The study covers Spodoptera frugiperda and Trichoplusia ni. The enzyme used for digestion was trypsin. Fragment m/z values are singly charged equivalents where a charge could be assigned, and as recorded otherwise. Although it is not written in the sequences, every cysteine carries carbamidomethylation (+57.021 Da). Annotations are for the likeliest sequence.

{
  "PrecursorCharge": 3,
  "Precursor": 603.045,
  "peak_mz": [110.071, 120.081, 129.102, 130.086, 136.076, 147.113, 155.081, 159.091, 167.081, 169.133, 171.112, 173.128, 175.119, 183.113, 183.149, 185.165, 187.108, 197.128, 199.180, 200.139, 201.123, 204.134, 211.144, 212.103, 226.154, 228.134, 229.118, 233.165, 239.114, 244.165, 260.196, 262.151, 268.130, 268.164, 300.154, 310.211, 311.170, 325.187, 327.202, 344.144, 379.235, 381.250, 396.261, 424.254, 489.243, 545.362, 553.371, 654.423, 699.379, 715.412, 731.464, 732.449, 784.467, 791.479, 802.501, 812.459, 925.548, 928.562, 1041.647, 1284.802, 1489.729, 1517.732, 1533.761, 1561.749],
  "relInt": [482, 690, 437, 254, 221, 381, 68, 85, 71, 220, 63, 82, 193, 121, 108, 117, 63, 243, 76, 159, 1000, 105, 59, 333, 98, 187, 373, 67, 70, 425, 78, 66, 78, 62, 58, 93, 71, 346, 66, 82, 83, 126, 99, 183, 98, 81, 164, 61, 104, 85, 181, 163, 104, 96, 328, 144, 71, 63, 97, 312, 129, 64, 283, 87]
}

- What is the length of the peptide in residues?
  Residues: 17.

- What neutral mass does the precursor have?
  It comes to 1806.113 Da, via (m/z − 1.00728) × 3.

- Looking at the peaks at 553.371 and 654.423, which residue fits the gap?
  The gap equals 101.052 and corresponds to threonine (T), which has a residue mass of 101.048.

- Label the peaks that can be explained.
  147.113 is y1; 244.165 is y2; 553.371 is y5; 654.423 is y6; 791.479 is y7; 1284.802 is y12; 197.128 is b2; 311.170 is b3; 424.254 is b4; 129.102 is y1-18; 130.086 is y1-17; 226.154 is y2-18; 169.133 is a2; 396.261 is a4; 310.211 is int. LVP; 325.187 is int. PNL; 327.202 is int. NLV; 381.250 is int. PVLA; 110.071 is immonium H

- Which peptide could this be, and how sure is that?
  VPNLVPVLAIHTPVLPK [confident, 99%]

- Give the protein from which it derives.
  SFRICE_015254 (SFRICE_015254, A0A2H1VTH1, Spodoptera frugiperda), residues 89 to 105 (not unique: other genes encoding it, 1).